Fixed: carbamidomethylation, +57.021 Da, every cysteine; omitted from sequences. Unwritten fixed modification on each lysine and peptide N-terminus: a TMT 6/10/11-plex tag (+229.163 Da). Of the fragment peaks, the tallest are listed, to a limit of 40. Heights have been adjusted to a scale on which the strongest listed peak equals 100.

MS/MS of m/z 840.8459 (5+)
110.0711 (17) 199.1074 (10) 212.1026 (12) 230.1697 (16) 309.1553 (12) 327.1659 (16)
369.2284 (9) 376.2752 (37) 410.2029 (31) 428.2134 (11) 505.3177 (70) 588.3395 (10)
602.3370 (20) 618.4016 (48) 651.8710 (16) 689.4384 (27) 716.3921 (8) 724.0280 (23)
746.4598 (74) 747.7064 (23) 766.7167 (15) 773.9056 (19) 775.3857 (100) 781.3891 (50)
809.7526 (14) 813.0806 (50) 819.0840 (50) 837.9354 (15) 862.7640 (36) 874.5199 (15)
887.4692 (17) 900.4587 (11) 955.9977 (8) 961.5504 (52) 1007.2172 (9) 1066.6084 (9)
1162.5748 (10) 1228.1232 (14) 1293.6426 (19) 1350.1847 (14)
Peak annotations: 376.2752 = y1; 505.3177 = y2; 618.4016 = y3; 689.4384 = y4; 746.4598 = y5; 874.5199 = y6; 961.5504 = y7; 588.3395 = y9^2+; 369.2284 = b5^2+; 1066.6084 = b8; 602.3370 = b9^2+; 651.8710 = b10^2+; 716.3921 = b11^2+; 773.9056 = b12^2+; 837.9354 = b14^2+; 887.4692 = b15^2+; 955.9977 = b16^2+; 724.0280 = b19^3+; 747.7064 = b20^3+; 781.3891 = b21^3+; 1228.1232 = b22^2+; 819.0840 = b22^3+; 1293.6426 = b23^2+; 862.7640 = b23^3+; 1350.1847 = b24^2+; 900.4587 = b24^3+; 1162.5748 = b21-18^2+; 199.1074 = internal PT; 309.1553 = internal PTQ-18; 327.1659 = internal PTQ; 428.2134 = internal PTQT; 110.0711 = immonium H; 230.1697 = cleaved tag
Ranked matches:
- VISHAISEHVEDAGVHSGDATLMLPTQTISQGAIEK (near certain)
Modified residues: only the fixed ones | Chemical formula: C176[13C]8H301N47[15N]2O60S | Calculated mass: 4199.1938 Da | Precursor mass error: -0.2 ppm | Bond coverage: 23 of 35 | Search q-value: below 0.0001 | Protein's organism: Mus musculus | Measured neutral mass: 4199.193 Da | Order not fixed by the main ion series: V1-A5, I6-E8, A13-G14, S17-D19, P25-Q27, T28-I29

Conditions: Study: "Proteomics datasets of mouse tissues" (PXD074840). The analysed material came from Mus musculus. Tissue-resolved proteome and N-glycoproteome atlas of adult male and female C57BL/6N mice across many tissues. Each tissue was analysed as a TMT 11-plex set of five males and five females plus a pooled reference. Experimental condition: strain: C57BL/6N; sex: male and female mixed in TMT set. Peptides were generated by digestion with trypsin. Instrument and fragmentation method: Orbitrap Exploris 240, HCD.